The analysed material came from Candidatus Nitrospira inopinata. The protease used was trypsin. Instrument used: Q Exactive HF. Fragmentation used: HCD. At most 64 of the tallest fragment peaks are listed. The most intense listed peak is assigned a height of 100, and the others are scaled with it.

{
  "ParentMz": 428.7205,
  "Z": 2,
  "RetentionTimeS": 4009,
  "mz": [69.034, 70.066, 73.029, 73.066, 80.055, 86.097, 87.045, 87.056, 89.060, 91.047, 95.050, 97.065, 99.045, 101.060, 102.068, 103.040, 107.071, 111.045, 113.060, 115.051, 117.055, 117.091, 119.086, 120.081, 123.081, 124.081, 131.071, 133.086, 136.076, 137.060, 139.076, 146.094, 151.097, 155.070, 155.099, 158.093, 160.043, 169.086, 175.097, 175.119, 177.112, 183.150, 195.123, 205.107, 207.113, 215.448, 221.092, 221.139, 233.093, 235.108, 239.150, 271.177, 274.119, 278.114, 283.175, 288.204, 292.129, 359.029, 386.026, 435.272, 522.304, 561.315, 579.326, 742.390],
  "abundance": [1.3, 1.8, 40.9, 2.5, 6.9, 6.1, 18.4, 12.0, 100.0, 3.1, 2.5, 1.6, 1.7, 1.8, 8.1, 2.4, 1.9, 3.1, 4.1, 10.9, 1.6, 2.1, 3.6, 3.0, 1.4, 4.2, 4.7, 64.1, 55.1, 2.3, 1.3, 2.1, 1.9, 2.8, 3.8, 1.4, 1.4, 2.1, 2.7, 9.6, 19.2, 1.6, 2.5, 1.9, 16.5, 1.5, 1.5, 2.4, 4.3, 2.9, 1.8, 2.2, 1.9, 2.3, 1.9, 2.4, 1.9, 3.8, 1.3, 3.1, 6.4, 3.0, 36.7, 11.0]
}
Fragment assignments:
y1: 175.119
y2: 288.204
y3: 435.272
y4: 522.304
y5: 579.326
y6: 742.390
b1: 115.051
b2: 278.114
y1-NH3: 158.093
y2-NH3: 271.177
y5-H2O: 561.315
a1: 87.056
int. GSF-H2O: 274.119
int. GSF: 292.129
imm. L/I: 86.097
imm. F: 120.081
imm. Y: 136.076
Interpretation: [+43.0058]-AYGSFLR, probability 85%
Modified residues: carbamylation on the N-terminus
Chemical formula: C39H57N11O11
Theoretical neutral mass: 855.4239 Da
Mass error: +3.0 ppm
Intensity explained: 32%
Bond coverage: 6 of 6
Protein: Heat shock protein, Hsp20 family (NITINOP_0609, A0A0S4KQL3)
Position in protein: 108-114
Measured neutral mass: 855.426 Da